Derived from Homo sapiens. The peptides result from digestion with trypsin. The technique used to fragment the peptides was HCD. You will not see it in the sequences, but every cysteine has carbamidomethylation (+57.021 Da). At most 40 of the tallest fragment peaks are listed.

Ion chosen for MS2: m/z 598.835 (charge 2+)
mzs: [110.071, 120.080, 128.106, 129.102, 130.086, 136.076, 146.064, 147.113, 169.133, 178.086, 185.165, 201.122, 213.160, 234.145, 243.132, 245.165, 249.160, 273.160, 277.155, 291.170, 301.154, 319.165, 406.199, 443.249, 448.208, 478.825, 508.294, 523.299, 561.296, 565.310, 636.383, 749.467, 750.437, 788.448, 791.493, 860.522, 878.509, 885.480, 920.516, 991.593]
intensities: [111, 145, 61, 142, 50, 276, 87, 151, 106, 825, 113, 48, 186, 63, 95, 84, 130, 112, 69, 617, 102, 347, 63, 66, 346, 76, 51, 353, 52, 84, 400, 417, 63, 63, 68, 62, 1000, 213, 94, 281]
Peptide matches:
  (+42.01)-YLELLGYRK (very strong)
Modifications: acetylation on the N-terminus | Formula: C57H89N13O15 | Matched intensity: 71% | Protein: Protein transport protein Sec31A (SEC31A, O94979) | Organism: Homo sapiens | Precursor neutral mass: 1195.655 Da | Order taken from the database: G6-R8
Peak assignments: 129.102 -> y1-H2O, 130.086 -> y1-NH3, 136.076 -> imm(Y), 147.113 -> y1, 178.086 -> a1, 243.132 -> int. LE, 291.170 -> a2, 301.154 -> b2-H2O, 319.165 -> b2, 448.208 -> b3, 523.299 -> y4, 561.296 -> b4, 636.383 -> y5, 749.467 -> y6, 878.509 -> y7, 991.593 -> y8